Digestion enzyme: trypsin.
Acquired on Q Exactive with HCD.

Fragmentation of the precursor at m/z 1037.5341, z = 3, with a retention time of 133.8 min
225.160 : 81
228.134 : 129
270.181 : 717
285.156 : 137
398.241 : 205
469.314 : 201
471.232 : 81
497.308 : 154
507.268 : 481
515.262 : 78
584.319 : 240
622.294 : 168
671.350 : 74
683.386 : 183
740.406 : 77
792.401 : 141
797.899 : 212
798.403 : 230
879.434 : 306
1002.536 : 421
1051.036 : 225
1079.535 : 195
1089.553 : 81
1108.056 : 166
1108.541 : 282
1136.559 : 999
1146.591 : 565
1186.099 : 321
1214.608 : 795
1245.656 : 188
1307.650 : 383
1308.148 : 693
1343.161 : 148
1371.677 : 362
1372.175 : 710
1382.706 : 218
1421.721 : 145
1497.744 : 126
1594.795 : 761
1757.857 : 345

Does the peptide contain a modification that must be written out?
No modification to report.

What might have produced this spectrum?
GVLVGAWGVGGGPFVYPDHVGSPLGLDFQGR
Confidence: high

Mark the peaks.
y22 2+ = 1136.559, y24 2+ = 1214.608, y15 = 1594.795, b3 = 270.181, y27 2+ isotope = 1372.175, y25 2+ isotope = 1308.148, y11 = 1146.591, y4 = 507.268, y9 = 1002.536, y25 2+ = 1307.650, y27 2+ = 1371.677, y16 = 1757.857, y23 2+ = 1186.099, y16 2+ = 879.434, y15 2+ isotope = 798.403, y19 2+ = 1051.036, y13 = 1382.706, y15 2+ = 797.899, a6 = 469.314, y20 2+ = 1079.535, y12 = 1245.656, b7 = 683.386, y5 = 622.294, y21 2+ = 1108.056, b6 = 497.308, y26 2+ = 1343.161, y7 = 792.401, VGA internal = 228.134, y14 = 1497.744, y10 = 1089.553, b8 = 740.406

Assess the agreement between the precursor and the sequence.
From the calculated m/z, 1037.5331, an error of +1.0 ppm follows.

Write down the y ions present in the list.
y4, y5, y7, y9, y10, y11, y12, y13, y14, y15, y16, y19, y20, y21, y22, y23, y24, y25, y26 and y27.